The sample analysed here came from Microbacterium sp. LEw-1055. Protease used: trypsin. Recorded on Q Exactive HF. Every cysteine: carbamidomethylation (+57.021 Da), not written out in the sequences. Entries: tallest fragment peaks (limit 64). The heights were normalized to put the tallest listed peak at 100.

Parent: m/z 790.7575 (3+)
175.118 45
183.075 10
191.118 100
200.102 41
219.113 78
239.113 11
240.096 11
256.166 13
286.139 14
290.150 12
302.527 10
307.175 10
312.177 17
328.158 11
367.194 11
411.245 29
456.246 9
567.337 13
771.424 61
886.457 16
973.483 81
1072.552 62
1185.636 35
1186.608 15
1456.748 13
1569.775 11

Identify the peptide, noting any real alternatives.
AFAQQLAALGDVLVSDGFGVVHR - 0.99

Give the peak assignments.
{"y1": 175.118, "a2": 191.118, "int. AQ": 200.102, "b2": 219.113, "int. LAA": 256.166, "int. LGD": 286.139, "b3": 290.150, "y2": 312.177, "y3": 411.245, "y5": 567.337, "y7": 771.424, "y8": 886.457, "y9": 973.483, "y10": 1072.552, "b12": 1185.636, "y14": 1456.748}

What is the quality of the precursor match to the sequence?
The expected m/z is 790.7570, making the error +0.6 ppm.